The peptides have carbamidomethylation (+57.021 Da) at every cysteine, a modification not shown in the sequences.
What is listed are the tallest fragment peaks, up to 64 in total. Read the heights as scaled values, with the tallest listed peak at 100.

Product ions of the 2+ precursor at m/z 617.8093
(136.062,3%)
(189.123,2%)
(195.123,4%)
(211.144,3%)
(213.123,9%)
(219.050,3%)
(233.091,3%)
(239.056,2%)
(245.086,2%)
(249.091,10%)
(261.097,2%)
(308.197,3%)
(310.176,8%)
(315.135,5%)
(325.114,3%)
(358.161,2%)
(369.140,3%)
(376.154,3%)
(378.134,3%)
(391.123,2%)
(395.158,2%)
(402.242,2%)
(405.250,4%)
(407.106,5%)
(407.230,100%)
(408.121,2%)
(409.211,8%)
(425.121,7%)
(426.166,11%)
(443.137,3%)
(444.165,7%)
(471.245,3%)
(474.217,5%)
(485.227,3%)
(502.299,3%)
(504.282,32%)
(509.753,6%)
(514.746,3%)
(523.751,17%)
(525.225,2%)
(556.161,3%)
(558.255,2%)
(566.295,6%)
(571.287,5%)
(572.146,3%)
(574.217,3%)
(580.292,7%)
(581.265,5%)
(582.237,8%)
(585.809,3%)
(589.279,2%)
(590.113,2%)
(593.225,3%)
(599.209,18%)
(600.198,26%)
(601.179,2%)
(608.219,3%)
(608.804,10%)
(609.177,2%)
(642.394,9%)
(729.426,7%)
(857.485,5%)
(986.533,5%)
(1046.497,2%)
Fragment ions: 189.123 y(2) +LG; 642.394 y(6); 729.426 y(7) +S; 857.485 y(8) +Q; 986.533 y(9) +E; 249.091 b(2) +M(ox)T; 378.134 b(3) +E; 593.225 b(5) +QS; 474.217 b(8)++ +PTR; 1046.497 b(9) +V; 523.751 b(9)++; 580.292 b(10)++ +L; 514.746 b(9)-H2O++; 571.287 b(10)-H2O++; 585.809 p-CH4SO++; 608.804 p-H2O++
Peptide matches: {"M(ox)TEQSPTRVLG": "secure, 99%"}
Mass error: +1.4 ppm
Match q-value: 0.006
Protein: Beta-glucuronidase (GUSB, P08236)
Organism: Homo sapiens
Observed mass: 1233.604 Da

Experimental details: The sample derives from Homo sapiens. Recorded for this sample: strain: A375; material: melanoma cells; extract: MHC class I immunopeptides (mild acid elution); method: Orbitrap Astral, data dependent acquisition. The spectra come from peptides that were not subjected to protease digestion. Fragmentation = HCD.